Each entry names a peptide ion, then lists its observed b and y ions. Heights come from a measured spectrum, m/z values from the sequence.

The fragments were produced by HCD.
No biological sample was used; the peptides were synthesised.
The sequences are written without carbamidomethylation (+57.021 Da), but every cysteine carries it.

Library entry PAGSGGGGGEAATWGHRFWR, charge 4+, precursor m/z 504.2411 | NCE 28
169.10; 24 <b2>
175.12; 35 <y1>
226.12; 32 <b3>
313.15; 17 <b4>
332.69; 6 <y4²⁺>
370.17; 33 <b5>
382.53; 32 <y8³⁺>
401.22; 21 <y5²⁺>
406.21; 40 <y9³⁺>
427.19; 66 <b6>
429.73; 100 <y6²⁺>
429.89; 54 <y10³⁺>
484.22; 58 <b7>
491.91; 20 <y12³⁺>
508.27; 9 <y3>
510.92; 19 <y13³⁺>
522.77; 197 <y7²⁺>
541.24; 45 <b8>
567.94; 6 <y16³⁺>
573.29; 463 <y8²⁺>
598.26; 105 <b9>
608.81; 804 <y9²⁺>
644.33; 1000 <y10²⁺>
708.85; 172 <y11²⁺>
727.30; 208 <b10>
737.36; 101 <y12²⁺>
765.87; 42 <y13²⁺>
794.38; 32 <y14²⁺>
798.34; 42 <b11>
822.89; 17 <y15²⁺>
851.40; 31 <y16²⁺>
869.37; 8 <b12>

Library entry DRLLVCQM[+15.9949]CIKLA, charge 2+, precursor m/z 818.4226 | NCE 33
203.14; 150 <y2>
272.14; 128 <b2>
331.23; 482 <y3>
379.20; 73 <b6²⁺>
385.22; 94 <b3>
443.23; 205 <b7²⁺>
498.30; 425 <b4>
516.75; 367 <b8²⁺>
596.77; 62 <b9²⁺>
597.37; 1000 <b5>
751.38; 58 <y6>
757.40; 352 <b6>
760.91; 61 <y12²⁺>
773.90; 405 <b12²⁺>
885.46; 362 <b7>
1032.50; 216 <b8>
1192.53; 189 <b9>
1305.61; 284 <b10>

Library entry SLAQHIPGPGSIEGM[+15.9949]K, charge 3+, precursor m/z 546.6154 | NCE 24
147.11; 10 <y1>
201.12; 320 <b2>
272.16; 33 <b3>
297.15; 13 <y5²⁺>
325.68; 31 <b6²⁺>
340.67; 9 <y6²⁺>
351.17; 72 <y3>
374.21; 21 <b7²⁺>
402.72; 41 <b8²⁺>
417.70; 456 <y8²⁺>
446.22; 36 <y9²⁺>
451.25; 82 <b9²⁺>
479.76; 41 <b10²⁺>
480.21; 139 <y4>
494.74; 458 <y10²⁺>
523.27; 40 <b11²⁺>
537.28; 150 <b5>
551.28; 40 <y11²⁺>
593.30; 83 <y5>
619.81; 62 <y12²⁺>
644.34; 9 <b13²⁺>
650.36; 384 <b6>
680.33; 102 <y6>
683.84; 52 <y13²⁺>
719.36; 1000 <y14²⁺>
737.35; 175 <y7>
775.90; 26 <y15²⁺>
804.44; 243 <b8>
834.40; 97 <y8>
891.42; 105 <y9>
958.51; 12 <b10>
988.48; 443 <y10>
1045.54; 22 <b11>
1101.56; 28 <y11>